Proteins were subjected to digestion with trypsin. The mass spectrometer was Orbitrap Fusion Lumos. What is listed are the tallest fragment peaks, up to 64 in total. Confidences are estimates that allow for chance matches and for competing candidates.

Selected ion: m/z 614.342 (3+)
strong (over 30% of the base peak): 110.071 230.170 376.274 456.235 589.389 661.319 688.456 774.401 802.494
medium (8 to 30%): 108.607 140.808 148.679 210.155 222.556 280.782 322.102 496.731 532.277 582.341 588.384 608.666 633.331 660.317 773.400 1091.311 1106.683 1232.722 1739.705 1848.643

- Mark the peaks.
    110.071 imm(H)
  230.170 cleaved tag
  376.274 y1
  456.235 b6++
  532.277 b3
  582.341 y8-NH3++
  589.389 y3
  608.666 p-NH3+++
  661.319 b4
  688.456 y4
  774.401 b5
  802.494 y5

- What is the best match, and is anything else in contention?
  [TMT6plex]-AC[Carbamidomethyl]AELHQNVNVK[TMT6plex] (confidence 0.99)

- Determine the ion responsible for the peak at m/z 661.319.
  Assignment for m/z 661.319: b4, i.e. the first 4 residues (ACAE), charge 1+.

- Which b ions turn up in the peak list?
  b3, b4, b5 and b6.

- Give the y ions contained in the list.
  y1, y3, y4 and y5.